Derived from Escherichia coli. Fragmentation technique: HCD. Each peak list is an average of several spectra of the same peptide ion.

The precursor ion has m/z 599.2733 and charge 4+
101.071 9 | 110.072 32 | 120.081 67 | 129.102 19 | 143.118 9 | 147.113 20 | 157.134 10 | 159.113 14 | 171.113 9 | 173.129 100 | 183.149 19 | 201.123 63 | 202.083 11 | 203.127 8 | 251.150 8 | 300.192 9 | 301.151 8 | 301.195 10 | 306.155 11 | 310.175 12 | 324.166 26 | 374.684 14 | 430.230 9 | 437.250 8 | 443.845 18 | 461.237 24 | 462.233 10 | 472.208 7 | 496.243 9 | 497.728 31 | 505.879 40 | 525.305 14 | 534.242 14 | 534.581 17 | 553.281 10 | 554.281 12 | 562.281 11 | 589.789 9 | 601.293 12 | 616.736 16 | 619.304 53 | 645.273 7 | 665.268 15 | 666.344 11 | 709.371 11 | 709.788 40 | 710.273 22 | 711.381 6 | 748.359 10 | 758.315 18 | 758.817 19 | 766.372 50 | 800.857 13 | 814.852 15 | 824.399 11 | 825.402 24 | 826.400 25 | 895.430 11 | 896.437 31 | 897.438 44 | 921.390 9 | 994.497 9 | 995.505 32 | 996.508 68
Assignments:
147.113,y1 +K
461.237,y5
562.281,y6 +T
619.304,y7 +G
766.372,y8 +F
553.281,y11 2+ +EPI
324.166,b3 +SVH
437.250,b4 +I
645.273,b11 2+
709.788,b12 2+ +E
758.315,b13 2+ +P
505.879,b13 3+
814.852,b14 2+ +I
129.102,y1-H2O
601.293,y7-H2O
301.151,y7-H2O 2+
748.359,y8-H2O
374.684,y8-H2O 2+
306.155,b3-H2O
159.113,a2
110.072,Imm-H
120.081,Imm-F
462.233,y5 isotope
758.817,b13 2+ isotope
Best match: SVHIC(cam)SNC(cam)GHHEPIFGTGGAEK
Est. probability: 0.90
Modifications: carbamidomethylation on C5 and carbamidomethylation on C8 | Calculated monoisotopic mass: 2393.0641 Da | Bond coverage: 10 of 21 | Source protein: Iron-sulfur cluster carrier protein (mrp, P0AF08) | Residues: 279-300 | Order taken from the database: S1-H3, C5-H11, G18-E21